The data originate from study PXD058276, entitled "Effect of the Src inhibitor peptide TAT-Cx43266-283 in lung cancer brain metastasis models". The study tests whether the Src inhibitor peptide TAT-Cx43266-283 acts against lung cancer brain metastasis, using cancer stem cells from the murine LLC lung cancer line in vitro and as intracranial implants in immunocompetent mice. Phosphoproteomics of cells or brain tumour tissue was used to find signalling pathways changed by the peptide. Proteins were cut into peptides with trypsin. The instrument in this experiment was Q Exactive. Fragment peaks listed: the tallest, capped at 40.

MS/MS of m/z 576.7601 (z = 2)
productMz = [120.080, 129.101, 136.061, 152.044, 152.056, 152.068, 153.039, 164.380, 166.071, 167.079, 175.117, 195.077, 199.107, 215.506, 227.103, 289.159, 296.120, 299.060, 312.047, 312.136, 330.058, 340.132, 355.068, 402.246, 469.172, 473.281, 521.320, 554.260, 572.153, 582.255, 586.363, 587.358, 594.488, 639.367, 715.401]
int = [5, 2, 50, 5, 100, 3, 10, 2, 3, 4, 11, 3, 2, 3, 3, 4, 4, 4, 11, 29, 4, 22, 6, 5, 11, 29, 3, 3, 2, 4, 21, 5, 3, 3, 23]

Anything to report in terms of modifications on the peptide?
The answer is yes: acetylation on the N-terminus and phosphorylation on S2.

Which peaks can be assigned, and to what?
175.117 = y1 +R, 289.159 = y2 +N, 402.246 = y3 +L, 473.281 = y4 +A, 586.363 = y5 +I, 715.401 = y6 +E, 340.132 = b3-98, 469.172 = b4-98, 582.255 = b5-98

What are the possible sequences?
(+42.01)-MS(+79.97)PEIALNR
How sure: 99%
Close rivals: none close

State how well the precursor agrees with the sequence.
We calculate m/z 576.7596, so the error is +0.9 ppm.

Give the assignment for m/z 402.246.
The ion observed at m/z 402.246 is y3. It represents the last 3 residues (LNR), charge 1+.

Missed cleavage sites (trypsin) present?
Zero missed sites.

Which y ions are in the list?
y1, y2, y3, y4, y5 and y6.